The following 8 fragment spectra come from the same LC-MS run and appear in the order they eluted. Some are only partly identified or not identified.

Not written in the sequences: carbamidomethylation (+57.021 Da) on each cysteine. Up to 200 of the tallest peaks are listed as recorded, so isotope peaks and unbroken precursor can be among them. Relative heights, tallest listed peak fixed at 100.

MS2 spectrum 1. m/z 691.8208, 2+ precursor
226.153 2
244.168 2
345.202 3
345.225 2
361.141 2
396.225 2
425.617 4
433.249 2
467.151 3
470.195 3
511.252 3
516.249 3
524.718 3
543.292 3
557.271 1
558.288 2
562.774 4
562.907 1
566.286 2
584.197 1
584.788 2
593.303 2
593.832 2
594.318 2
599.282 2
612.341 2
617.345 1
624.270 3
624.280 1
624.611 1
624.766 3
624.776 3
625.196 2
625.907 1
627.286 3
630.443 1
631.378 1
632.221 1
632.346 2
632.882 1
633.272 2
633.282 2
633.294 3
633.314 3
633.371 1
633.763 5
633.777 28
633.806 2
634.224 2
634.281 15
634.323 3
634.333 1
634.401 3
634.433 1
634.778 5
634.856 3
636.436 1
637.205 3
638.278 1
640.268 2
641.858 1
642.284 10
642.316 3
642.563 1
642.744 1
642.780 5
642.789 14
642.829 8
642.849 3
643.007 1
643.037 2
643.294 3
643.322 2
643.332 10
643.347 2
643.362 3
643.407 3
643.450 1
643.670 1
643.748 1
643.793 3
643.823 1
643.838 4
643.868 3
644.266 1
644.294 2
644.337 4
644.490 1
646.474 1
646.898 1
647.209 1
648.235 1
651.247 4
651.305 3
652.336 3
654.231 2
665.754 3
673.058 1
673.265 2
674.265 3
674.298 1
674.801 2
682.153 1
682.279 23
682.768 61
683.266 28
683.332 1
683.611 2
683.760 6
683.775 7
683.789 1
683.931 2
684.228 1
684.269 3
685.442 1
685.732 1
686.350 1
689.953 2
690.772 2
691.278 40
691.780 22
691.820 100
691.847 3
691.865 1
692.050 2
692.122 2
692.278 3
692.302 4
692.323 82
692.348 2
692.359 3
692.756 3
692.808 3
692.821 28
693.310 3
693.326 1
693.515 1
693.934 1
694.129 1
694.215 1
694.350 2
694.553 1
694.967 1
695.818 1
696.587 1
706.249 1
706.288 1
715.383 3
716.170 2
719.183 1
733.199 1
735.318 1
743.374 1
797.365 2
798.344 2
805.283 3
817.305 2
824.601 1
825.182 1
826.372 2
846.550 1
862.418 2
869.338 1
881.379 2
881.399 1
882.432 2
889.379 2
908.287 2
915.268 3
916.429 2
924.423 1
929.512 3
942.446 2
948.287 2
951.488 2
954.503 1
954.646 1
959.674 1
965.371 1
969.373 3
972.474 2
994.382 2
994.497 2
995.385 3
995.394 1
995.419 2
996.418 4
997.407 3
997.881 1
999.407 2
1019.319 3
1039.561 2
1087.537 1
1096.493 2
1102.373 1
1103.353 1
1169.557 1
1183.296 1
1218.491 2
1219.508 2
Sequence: GRDVESVQTPS[+79.9663]K, strong, 85%
Theoretical neutral mass: 1381.6239 Da | Share of listed intensity explained: 14% | Protein match: Proliferation marker protein Ki-67 (MKI67, P46013) | Protein positions: 320-331 | Measured neutral mass: 1381.627 Da
Peak identities:
691.820: precursor^2+
642.829: precursor-H3PO4^2+
826.372: y7
640.268: y5
1219.508: b11-NH3
1218.491: b11-H2O
972.474: b9
557.271: b5
743.374: b7

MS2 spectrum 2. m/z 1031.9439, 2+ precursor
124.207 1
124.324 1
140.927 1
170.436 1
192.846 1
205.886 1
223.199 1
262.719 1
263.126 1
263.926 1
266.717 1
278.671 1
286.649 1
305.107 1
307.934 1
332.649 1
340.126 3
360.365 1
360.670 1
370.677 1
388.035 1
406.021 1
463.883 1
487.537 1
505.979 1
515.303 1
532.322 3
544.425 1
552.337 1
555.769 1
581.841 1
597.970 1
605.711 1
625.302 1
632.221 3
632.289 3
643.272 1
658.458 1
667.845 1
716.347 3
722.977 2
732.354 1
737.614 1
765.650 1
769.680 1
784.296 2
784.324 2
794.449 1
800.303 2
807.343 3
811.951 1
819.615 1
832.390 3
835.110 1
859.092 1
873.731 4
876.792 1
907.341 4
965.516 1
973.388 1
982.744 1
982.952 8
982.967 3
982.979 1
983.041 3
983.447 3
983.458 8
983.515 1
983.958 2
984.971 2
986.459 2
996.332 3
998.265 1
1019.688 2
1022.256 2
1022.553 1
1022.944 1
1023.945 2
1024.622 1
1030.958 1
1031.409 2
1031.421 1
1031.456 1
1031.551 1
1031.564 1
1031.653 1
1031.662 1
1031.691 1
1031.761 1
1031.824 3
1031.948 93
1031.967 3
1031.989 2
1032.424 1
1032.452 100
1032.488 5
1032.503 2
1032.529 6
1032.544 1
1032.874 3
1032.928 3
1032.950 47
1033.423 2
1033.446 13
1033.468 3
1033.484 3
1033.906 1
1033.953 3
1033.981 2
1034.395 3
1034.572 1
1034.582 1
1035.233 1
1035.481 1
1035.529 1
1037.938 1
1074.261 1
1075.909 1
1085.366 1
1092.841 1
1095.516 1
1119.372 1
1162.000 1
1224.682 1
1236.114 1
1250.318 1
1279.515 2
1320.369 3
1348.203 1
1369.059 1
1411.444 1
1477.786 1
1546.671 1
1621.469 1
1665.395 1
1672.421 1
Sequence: GSQEDDPAATQRPPS[+79.9663]NGGAK, weak, 55%; else GSQEDDPAAT[+79.9663]QRPPSNGGAK, very weak, 5%
The fragments leave the site open.
Measured neutral mass: 2061.873 Da
Peak identities (top candidate):
1031.948: precursor^2+
982.952: precursor-H3PO4^2+
632.221: b6
632.289: y12^2+
716.347: y14^2+
807.343: y8
800.303: b8
1022.944: precursor-H2O^2+
1546.671: y15

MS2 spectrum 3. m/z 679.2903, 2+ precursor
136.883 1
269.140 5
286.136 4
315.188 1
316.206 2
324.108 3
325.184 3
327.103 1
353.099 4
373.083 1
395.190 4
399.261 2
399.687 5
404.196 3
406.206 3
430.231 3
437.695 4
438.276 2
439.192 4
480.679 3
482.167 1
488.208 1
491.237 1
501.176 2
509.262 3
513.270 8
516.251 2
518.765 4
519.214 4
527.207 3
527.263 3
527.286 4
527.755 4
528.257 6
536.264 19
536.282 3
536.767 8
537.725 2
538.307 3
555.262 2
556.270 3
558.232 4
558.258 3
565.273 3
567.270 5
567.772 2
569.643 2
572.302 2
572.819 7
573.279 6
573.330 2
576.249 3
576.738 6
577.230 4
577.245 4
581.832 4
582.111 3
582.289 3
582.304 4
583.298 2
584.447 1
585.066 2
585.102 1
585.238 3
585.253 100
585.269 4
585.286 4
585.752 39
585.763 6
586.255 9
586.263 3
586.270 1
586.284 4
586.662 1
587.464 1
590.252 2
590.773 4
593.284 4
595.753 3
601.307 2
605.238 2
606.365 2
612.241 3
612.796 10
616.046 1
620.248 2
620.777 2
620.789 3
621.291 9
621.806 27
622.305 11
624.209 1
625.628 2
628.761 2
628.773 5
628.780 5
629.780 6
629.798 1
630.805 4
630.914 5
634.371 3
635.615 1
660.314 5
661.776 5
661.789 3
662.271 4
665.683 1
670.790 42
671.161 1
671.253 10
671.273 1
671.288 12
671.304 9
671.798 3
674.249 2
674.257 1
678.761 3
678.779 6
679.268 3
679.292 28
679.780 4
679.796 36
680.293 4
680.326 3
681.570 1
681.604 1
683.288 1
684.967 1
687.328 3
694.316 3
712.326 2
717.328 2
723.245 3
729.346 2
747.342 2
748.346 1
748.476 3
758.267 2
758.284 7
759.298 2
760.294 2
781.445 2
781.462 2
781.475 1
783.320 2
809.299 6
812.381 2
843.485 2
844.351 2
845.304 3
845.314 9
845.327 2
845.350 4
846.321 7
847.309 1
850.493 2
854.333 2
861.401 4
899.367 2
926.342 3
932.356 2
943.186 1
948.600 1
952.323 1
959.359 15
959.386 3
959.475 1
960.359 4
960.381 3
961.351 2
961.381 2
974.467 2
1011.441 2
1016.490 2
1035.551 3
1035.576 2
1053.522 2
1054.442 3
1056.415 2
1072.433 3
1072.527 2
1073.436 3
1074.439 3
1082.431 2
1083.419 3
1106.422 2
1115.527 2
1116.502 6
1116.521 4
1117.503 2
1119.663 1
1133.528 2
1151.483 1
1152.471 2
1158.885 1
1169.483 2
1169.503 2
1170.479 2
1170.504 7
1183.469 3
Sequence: TSPLNSSGSS[+79.9663]QGR, moderate, 75%; else TSPLNSSGS[+79.9663]SQGR, very weak, 20%
The fragments leave the site open.
Protein match: Poly(A) polymerase alpha (PAPOLA, P51003) | Protein positions: 544-556 | Measured neutral mass: 1356.566 Da
Peak identities (top candidate):
585.253: y11^2+
670.790: precursor-NH3^2+
585.752: y11^2+ M+1
679.796: precursor^2+ M+1
679.292: precursor^2+
536.264: y11-H3PO4^2+
959.359: y9
671.253: y6
586.255: y11^2+ M+2
845.314: y8
513.270: b5
536.767: y11-H3PO4^2+ M+1
758.284: y7
846.321: y8 M+1
573.279: y6-H3PO4
576.738: y11-NH3^2+
628.773: y12^2+
660.314: y7-H3PO4
680.293: precursor^2+ M+2
286.136: b3
577.245: y11-NH3^2+ M+1
960.359: y9 M+1
527.207: y4
1183.469: b12
1054.442: y10-H2O
576.249: y11-H2O^2+
1073.436: y10 M+1
687.328: b7
1072.433: y10
1074.439: y10 M+2
582.289: b6-H2O
1169.503: y11
516.251: y5-H3PO4
620.248: y12-NH3^2+
747.342: y8-H3PO4
974.467: y10-H3PO4
1152.471: y11-NH3
748.346: y8-H3PO4 M+1
1151.483: y11-H2O

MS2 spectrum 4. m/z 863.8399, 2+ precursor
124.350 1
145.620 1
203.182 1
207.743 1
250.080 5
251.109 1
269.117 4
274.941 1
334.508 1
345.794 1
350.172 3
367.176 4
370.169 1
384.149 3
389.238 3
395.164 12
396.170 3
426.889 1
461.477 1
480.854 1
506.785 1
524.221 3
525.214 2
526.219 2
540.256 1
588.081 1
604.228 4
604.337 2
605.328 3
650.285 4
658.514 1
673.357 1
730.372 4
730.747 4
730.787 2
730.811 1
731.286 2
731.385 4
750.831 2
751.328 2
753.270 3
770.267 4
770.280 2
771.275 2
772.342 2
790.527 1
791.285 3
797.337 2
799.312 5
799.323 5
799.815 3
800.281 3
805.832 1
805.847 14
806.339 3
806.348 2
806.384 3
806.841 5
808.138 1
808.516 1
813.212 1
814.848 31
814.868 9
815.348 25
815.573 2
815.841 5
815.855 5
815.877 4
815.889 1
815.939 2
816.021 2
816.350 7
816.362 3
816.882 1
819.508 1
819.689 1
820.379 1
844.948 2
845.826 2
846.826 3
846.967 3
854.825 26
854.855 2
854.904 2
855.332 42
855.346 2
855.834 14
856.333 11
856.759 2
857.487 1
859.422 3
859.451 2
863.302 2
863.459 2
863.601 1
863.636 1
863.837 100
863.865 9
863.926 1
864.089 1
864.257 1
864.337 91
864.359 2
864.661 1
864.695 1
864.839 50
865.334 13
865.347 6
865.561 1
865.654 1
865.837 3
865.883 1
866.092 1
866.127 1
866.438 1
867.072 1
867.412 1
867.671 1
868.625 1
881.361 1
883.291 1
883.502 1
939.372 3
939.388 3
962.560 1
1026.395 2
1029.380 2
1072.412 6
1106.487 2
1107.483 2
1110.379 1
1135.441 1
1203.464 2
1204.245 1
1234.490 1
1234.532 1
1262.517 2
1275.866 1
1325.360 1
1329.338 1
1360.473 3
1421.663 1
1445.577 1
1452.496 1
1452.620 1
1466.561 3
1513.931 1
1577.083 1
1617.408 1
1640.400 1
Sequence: EHQEMDEGS[+79.9663]QSLEK, moderate, 65%; else EHQEMDEGSQS[+79.9663]LEK, very weak, 30%
The fragments leave the site open.
Protein match: Protein ELYS (AHCTF1, Q8WYP5) | Protein positions: 1287-1300 | Measured neutral mass: 1725.665 Da
Peak identities (top candidate):
863.837: precursor^2+
855.332: precursor-NH3^2+
814.848: precursor-H3PO4^2+
854.825: precursor-H2O^2+
815.348: precursor-H3PO4^2+ M+1
855.834: precursor-NH3^2+ M+1
395.164: b3
856.333: precursor-NH3^2+ M+2
1072.412: y9
815.855: precursor-H3PO4^2+ M+2
799.312: y13^2+
730.372: y7-H3PO4
367.176: a3
396.170: b3 M+1
859.422: y8-H3PO4
939.388: y8-H2O
389.238: y3
799.815: y13^2+ M+1
731.286: y12^2+ M+1
730.787: y12^2+
770.280: b6
604.337: y5
1203.464: y10
1234.532: y11-H3PO4
673.357: y6-H3PO4

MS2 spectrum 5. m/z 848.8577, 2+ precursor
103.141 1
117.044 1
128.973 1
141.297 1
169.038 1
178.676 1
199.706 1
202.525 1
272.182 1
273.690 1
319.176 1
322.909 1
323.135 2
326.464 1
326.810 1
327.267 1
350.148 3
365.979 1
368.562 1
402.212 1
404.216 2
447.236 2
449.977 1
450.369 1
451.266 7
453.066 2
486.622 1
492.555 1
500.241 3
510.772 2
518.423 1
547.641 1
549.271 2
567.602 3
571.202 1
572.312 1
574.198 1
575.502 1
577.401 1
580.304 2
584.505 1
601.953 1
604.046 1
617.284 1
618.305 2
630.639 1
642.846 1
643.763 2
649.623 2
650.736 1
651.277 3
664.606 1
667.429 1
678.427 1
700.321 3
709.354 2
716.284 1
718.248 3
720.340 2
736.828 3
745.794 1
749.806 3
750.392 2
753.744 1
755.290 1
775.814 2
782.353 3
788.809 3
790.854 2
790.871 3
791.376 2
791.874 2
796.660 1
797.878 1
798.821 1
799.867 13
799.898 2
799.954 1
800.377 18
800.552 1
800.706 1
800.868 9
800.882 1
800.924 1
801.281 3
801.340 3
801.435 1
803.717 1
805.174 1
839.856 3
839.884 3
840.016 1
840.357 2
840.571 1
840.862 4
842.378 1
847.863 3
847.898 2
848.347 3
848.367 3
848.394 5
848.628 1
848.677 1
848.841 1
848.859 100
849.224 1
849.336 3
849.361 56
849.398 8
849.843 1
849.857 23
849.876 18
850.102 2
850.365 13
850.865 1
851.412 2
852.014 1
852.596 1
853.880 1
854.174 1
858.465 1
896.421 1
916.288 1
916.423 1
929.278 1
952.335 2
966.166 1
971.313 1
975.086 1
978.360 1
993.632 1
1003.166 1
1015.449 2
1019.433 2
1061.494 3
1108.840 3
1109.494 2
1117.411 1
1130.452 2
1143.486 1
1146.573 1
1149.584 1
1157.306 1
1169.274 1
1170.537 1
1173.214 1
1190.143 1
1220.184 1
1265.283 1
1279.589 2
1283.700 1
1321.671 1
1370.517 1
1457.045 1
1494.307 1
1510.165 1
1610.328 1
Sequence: LSLHEEEGSSGS[+79.9663]EQK, weak, 60%; else LSLHEEEGSS[+79.9663]GSEQK, very weak, 20%; else LSLHEEEGS[+79.9663]SGSEQK, very weak, 20%
The fragments leave the site open.
Protein match: Ankyrin-3 (ANK3, Q12955) | Protein positions: 4341-4355 | Measured neutral mass: 1695.701 Da
Peak identities (top candidate):
848.859: precursor^2+
849.361: precursor^2+ M+1
849.857: precursor^2+ M+2
799.867: precursor-H3PO4^2+
850.365: precursor^2+ M+3
451.266: b4
839.856: precursor-H2O^2+
775.814: b14^2+
1019.433: y10-H3PO4
404.216: y3
709.354: b6
840.357: precursor-H2O^2+ M+1
580.304: b5
1117.411: y10
571.202: y4
617.284: y6-H3PO4

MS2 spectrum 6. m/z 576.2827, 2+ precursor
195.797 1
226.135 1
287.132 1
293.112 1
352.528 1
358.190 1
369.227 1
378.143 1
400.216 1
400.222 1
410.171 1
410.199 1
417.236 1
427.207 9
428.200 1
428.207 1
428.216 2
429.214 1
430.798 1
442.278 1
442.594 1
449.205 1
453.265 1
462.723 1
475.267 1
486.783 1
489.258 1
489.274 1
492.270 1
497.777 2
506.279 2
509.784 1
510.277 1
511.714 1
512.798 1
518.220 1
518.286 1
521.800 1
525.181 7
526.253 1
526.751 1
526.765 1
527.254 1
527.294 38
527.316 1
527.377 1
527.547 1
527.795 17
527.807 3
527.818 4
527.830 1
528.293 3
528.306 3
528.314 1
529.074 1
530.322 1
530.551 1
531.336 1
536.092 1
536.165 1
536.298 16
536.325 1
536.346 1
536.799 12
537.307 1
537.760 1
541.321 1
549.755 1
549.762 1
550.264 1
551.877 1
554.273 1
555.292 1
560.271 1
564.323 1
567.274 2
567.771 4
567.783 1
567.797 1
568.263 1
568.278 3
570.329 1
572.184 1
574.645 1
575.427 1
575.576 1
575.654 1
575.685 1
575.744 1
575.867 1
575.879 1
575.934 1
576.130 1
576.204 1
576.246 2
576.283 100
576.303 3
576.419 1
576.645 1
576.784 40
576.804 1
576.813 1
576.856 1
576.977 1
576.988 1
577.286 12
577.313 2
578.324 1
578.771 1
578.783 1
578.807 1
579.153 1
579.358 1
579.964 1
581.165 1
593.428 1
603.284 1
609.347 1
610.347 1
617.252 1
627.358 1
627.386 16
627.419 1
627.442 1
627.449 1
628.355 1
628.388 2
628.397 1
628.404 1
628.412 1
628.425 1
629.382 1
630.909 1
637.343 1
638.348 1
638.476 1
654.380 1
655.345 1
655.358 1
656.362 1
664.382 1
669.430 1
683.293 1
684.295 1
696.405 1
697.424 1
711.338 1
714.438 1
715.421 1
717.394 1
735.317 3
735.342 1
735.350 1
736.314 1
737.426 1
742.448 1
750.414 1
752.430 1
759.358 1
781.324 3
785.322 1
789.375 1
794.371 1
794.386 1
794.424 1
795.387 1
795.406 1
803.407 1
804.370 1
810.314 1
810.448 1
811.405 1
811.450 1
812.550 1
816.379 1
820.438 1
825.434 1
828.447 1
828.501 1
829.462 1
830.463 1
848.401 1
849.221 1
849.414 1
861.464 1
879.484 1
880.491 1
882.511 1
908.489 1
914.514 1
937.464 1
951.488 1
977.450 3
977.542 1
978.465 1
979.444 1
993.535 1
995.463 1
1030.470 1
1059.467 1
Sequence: SRNS[+79.9663]PLLER, very strong, 98%
Theoretical neutral mass: 1150.5496 Da | Share of listed intensity explained: 46% | Protein match: Serine/threonine-protein kinase MARK2 (MARK2, Q7KZI7) | Protein positions: 483-491 | Measured neutral mass: 1150.551 Da
Peak identities:
576.283: precursor^2+
527.294: precursor-H3PO4^2+
627.386: y5
427.207: b4-H3PO4
525.181: b4
567.771: precursor-NH3^2+
735.317: b6
977.450: b8
567.274: precursor-H2O^2+
848.401: b7
428.207: b4-H3PO4 M+1
794.386: y6
610.347: y5-NH3
810.448: y7-H3PO4
795.387: y6 M+1
400.216: y3-NH3
637.343: b6-H3PO4
879.484: b8-H3PO4
287.132: y2-NH3
530.322: y4
696.405: y6-H3PO4
736.314: b6 M+1
358.190: b3
429.214: b4-H3PO4 M+2
378.143: int(S[+79.9663]PL)
811.450: y7-H3PO4 M+1
750.414: b7-H3PO4
638.348: b6-H3PO4 M+1
880.491: b8-H3PO4 M+1

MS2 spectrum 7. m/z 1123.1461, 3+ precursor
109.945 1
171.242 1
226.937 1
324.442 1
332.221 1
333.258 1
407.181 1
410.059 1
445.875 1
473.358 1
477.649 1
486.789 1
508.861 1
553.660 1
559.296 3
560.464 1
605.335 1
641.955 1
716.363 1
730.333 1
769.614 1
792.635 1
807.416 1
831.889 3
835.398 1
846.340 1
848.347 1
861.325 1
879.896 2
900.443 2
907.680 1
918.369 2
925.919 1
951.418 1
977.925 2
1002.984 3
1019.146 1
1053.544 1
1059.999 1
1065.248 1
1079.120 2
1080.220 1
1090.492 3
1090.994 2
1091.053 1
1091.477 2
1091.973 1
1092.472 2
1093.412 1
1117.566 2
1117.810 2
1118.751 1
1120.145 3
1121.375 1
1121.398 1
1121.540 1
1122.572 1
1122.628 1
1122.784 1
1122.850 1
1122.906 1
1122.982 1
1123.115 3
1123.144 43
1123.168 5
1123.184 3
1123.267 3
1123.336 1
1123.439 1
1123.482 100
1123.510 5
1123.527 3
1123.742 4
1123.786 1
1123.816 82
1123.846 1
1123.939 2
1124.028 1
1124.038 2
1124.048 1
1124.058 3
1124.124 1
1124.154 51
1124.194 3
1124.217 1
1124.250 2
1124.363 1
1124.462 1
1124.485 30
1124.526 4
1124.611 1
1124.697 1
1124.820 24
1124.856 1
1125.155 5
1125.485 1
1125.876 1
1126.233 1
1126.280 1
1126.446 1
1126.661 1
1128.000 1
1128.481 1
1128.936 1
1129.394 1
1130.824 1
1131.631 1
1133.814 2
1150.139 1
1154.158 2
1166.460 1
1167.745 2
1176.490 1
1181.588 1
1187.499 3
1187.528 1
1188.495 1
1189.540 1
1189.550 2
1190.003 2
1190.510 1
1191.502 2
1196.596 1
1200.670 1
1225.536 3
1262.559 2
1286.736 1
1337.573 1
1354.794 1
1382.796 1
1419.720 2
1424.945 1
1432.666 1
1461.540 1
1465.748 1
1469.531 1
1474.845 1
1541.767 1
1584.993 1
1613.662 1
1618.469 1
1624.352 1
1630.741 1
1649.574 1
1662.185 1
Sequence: REESPMDVDQPSPSAQDTQSIAS[+79.9663]DGTPQGEK, very weak, 25%; else REESPMDVDQPS[+79.9663]PSAQDTQSIASDGTPQGEK, very weak, 20%; else REESPMDVDQPSPSAQDTQS[+79.9663]IASDGTPQGEK, very weak, 10%
The fragments leave the site open.
Measured neutral mass: 3366.416 Da
Peak identities (top candidate):
1123.144: precursor^3+
1187.499: b10
1090.492: precursor-H3PO4^3+
1188.495: b10 M+1
730.333: b6
716.363: y7
1613.662: y15

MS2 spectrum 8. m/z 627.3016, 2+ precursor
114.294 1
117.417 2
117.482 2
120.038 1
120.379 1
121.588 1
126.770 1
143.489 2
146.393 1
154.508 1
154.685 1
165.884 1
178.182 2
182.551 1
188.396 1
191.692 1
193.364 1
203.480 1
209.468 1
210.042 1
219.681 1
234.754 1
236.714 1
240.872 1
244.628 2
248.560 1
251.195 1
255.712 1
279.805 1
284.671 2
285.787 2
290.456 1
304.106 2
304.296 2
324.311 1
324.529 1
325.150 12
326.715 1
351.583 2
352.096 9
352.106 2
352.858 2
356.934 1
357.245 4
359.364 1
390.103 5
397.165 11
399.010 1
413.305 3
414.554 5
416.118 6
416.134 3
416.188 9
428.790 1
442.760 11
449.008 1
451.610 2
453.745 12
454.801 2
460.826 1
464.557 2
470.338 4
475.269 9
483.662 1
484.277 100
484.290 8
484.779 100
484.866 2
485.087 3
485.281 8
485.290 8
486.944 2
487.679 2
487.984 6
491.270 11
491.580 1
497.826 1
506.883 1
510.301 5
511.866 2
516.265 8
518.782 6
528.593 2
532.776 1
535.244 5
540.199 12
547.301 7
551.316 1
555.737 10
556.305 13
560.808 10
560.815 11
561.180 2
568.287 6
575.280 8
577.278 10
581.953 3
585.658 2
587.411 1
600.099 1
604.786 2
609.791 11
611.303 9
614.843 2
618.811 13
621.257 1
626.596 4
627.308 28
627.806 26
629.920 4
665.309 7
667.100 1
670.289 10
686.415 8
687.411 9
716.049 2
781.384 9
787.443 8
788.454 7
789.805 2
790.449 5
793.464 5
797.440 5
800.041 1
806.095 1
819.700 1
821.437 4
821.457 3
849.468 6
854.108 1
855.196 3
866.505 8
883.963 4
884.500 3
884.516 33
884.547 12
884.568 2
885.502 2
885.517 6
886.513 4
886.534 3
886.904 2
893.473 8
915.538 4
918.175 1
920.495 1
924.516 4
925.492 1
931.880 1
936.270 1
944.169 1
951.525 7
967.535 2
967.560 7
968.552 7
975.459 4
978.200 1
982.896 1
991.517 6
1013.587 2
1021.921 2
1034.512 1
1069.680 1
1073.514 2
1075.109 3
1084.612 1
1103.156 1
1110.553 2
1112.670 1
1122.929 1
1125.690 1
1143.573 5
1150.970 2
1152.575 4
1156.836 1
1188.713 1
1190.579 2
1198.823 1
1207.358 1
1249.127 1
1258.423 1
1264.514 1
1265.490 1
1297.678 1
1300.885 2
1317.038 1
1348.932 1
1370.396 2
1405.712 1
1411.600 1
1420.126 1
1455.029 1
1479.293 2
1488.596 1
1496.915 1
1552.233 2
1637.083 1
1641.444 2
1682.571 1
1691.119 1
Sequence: TST[+79.9663]PTTDLPIK, moderate, 80%
Measured neutral mass: 1252.589 Da
Peak identities:
484.277: y9-H3PO4^2+
484.779: y9-H3PO4^2+ M+1
884.516: y8
627.308: precursor^2+
627.806: precursor^2+ M+1
442.760: y8^2+
352.096: b3-H2O
787.443: y7
866.505: y8-H2O
485.281: y9-H3PO4^2+ M+2
686.415: y6
470.338: y4
1152.575: y10
357.245: y3
284.671: y5-NH3^2+
967.535: y9-H3PO4

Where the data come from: Organism(s): Homo sapiens. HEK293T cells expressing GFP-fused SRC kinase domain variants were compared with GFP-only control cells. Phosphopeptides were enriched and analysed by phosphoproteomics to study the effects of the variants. The protease used was trypsin.